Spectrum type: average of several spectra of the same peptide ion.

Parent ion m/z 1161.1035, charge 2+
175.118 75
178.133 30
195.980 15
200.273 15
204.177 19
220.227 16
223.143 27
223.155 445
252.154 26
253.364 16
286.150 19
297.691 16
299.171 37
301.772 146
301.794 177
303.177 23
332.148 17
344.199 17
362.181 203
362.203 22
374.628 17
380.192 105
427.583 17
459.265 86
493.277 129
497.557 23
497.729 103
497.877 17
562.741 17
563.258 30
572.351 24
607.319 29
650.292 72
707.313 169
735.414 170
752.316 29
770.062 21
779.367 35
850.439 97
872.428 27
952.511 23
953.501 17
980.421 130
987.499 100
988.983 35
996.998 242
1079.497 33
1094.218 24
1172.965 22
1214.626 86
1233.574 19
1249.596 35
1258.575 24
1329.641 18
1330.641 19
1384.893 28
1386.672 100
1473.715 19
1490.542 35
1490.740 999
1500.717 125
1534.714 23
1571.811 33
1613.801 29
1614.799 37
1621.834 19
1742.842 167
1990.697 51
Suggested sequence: SLKHIEINGDNLHDYLGVQR - 0.99
Modifications: none
Calculated mass: 2320.1924 Da
Explained intensity: 37%
Protein match: Lon protease (lon, P0A9M0)
Residues: 564-583
Fragment matches: y1 at 175.12, y2-17 at 286.15, y2 at 303.18, int. HIE-18 at 362.18, int. HIE at 380.19, y4 at 459.27, int. HIEI at 493.28, y5 at 572.35, y6 at 735.41, y7 at 850.44, y8 at 987.50, y17^2 at 997.00, y10 at 1214.63, y11 at 1329.64, y11+i at 1330.64, y12 at 1386.67, y13 at 1500.72, y14 at 1613.80, y14+i at 1614.80, y15 at 1742.84

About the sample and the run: This one is from Escherichia coli. MS/MS fragmentation: HCD.